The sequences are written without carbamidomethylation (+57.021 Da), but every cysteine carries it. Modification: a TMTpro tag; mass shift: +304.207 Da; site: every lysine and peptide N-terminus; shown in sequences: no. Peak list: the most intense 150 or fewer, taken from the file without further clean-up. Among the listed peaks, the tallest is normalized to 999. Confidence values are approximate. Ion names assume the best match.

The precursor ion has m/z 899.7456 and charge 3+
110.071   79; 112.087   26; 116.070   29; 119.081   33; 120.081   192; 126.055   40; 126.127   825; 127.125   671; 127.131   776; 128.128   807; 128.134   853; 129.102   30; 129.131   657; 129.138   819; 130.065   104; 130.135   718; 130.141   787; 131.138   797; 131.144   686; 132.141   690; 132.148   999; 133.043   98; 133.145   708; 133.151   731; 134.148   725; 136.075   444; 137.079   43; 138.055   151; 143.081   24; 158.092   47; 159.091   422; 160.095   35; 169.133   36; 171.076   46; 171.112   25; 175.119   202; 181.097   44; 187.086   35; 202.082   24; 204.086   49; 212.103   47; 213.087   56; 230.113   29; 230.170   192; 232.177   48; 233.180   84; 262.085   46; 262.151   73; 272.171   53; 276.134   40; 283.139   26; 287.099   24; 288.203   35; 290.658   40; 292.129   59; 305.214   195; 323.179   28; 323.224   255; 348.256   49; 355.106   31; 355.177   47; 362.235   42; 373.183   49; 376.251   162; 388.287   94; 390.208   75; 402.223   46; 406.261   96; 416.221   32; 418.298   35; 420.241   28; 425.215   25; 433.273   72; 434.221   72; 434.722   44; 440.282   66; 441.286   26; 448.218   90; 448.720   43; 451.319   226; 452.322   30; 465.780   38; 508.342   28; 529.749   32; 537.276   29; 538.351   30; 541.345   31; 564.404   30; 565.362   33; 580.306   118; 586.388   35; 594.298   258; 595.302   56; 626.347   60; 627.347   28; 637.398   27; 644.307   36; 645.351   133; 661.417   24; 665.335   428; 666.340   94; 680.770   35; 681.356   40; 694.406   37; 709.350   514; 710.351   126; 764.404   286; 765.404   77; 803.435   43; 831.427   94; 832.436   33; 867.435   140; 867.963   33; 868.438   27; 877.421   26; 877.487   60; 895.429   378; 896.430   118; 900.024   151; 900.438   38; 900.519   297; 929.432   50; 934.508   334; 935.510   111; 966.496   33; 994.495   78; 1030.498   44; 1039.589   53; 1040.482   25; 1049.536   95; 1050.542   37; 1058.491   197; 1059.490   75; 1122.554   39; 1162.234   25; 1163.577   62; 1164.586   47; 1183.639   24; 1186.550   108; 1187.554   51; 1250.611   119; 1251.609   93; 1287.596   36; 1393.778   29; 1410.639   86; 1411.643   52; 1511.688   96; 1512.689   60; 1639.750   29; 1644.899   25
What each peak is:
imm R-NH3 112.087
imm F 120.081
reporter ion 126.127
reporter ion 127.125
reporter ion 127.131
reporter ion 128.128
reporter ion 128.134
reporter ion 129.131
reporter ion 129.138
reporter ion 130.135
reporter ion 130.141
reporter ion 131.138
reporter ion 131.144
reporter ion 132.141
reporter ion 132.148
imm C(cam) 133.043
reporter ion 133.145
reporter ion 133.151
reporter ion 134.148
imm Y 136.075
imm Y 13C 137.079
y1-NH3+ 158.092
imm W 159.091
imm W 13C 160.095
GL internal 171.112
y1+ 175.119
SN internal 202.082
QT-H2O internal 212.103
QT internal 230.113
TC internal 262.085
y2+ 262.151
FQ internal 276.134
NN(deam)G internal 287.099
YQ internal 292.129
cleaved tag 305.214
a1+ 348.256
y3-NH3+ 373.183
b1+ 376.251
y3+ 390.208
b2+ 433.273
y4+ 537.276
b3+ 580.306
y5+ 594.298
y5+ 13C 595.302
b4-CH4SO+ 645.351
y6+ 665.335
y6+ 13C 666.340
a4+ 681.356
b4+ 709.350
b4+ 13C 710.351
y7+ 764.404
y7+ 13C 765.404
b5-CH4SO+ 831.427
b5-CH4SO+ 13C 832.436
a5+ 867.435
a5+ 13C 868.438
b5-H2O+ 877.421
y8+ 877.487
b5+ 895.429
b5+ 13C 896.430
y9+ 934.508
y9+ 13C 935.510
b6-CH4SO+ 994.495
a6+ 1030.498
b6-H2O+ 1040.482
y10+ 1049.536
y10+ 13C 1050.542
b6+ 1058.491
b6+ 13C 1059.490
b7-CH4SO+ 1122.554
y11+ 1163.577
y11+ 13C 1164.586
b7+ 1186.550
b7+ 13C 1187.554
y12+ 1250.611
y12+ 13C 1251.609
b8+ 1287.596
y13+ 1410.639
y13+ 13C 1411.643
y14+ 1511.688
y14+ 13C 1512.689
y15+ 1639.750
Ranked matches:
1. AGM(ox)EWYQTCSNN(deam)GLVAGFQSR, probability 99%
Formula: C109[13C]7H174N30[15N]2O38S2; Explained intensity: 83%; Bond coverage: 20 of 20; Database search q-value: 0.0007; Precursor neutral mass: 2696.215 Da; Order taken from the database: none

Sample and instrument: The sample under study is from Homo sapiens. Proteins were subjected to digestion with trypsin. Mass spectrometer: Orbitrap Exploris 480. Fragmentation method: HCD.